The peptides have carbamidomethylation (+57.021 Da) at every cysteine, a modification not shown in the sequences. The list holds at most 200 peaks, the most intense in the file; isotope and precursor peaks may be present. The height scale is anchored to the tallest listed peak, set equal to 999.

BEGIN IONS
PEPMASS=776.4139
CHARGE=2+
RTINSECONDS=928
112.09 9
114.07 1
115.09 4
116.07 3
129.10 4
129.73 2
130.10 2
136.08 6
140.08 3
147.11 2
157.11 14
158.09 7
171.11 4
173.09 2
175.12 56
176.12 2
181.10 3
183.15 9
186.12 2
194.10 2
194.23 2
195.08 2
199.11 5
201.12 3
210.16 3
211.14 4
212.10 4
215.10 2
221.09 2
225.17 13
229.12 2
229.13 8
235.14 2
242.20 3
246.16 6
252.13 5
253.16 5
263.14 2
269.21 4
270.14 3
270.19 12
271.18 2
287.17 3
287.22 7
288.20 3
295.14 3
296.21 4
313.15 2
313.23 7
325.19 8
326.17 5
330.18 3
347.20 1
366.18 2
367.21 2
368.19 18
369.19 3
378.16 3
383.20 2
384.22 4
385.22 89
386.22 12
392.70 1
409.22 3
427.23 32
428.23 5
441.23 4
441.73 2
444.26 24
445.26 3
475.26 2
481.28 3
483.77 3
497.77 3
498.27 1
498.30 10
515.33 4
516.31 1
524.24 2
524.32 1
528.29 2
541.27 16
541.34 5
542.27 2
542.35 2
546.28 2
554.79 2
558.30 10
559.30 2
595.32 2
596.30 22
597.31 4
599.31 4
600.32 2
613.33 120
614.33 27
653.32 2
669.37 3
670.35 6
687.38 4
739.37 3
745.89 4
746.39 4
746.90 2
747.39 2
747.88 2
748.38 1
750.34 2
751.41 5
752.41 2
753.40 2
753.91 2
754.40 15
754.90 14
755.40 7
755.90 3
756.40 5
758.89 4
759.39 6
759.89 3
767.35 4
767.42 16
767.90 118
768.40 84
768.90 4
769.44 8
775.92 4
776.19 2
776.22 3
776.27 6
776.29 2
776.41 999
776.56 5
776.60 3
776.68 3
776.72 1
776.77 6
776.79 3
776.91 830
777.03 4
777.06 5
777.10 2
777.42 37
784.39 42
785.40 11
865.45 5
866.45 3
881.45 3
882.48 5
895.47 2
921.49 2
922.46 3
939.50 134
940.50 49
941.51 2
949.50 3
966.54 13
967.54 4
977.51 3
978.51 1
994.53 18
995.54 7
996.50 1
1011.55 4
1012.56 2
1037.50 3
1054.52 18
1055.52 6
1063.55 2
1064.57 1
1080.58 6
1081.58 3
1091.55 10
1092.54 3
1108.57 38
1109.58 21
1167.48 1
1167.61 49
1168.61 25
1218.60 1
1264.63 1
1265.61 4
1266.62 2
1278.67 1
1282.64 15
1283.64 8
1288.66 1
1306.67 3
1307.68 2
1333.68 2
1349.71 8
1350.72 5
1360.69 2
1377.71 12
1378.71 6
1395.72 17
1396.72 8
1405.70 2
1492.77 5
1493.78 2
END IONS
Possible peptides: no peptide assigned
Measured neutral mass: 1550.813 Da

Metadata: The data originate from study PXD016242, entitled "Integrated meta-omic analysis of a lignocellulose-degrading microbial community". Sample details: organism: SEM1b microbial consortium (Ruminiclostridium thermocellum, Coprothermobacter proteolyticus, Methanothermobacter thermautotrophicus and others); material: cells from culture; medium: spruce cellulose medium; time: 18 h. Proteins were digested with trypsin. The fragmentation method was HCD, and the measurements were made on Q Exactive.